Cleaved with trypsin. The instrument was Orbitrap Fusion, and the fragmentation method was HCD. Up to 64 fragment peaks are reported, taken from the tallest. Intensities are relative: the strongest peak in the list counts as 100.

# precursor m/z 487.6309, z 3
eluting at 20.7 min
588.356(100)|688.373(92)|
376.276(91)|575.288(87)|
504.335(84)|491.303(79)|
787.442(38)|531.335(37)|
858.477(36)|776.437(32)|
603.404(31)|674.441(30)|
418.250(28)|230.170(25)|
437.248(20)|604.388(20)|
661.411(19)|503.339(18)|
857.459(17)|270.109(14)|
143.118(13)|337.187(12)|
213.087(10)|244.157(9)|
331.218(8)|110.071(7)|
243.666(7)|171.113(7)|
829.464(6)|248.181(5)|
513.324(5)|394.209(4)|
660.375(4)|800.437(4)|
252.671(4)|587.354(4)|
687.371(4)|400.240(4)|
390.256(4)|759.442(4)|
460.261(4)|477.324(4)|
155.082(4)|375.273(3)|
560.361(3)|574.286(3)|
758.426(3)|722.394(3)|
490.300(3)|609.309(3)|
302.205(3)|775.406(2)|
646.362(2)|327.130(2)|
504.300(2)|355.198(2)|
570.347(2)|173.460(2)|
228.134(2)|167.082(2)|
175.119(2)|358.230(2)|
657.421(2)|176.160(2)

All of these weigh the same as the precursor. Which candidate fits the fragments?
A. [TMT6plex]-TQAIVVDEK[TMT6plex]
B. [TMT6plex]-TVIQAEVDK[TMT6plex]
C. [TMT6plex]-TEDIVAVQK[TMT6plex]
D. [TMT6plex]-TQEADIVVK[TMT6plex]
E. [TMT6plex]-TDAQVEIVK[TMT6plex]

Answer: C

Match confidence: 0.99
Interpreted peaks:
143.118	int VA-CO
171.113	int VA
228.134	int VQ
230.170	tag ion
244.157	y2-NH3^2
252.671	y2^2
302.205	y3^2
331.218	b1
376.276	y1
460.261	b2
504.335	y2
575.288	b3
603.404	y3
660.375	a4
674.441	y4
688.373	b4
759.442	a5
787.442	b5
858.477	b6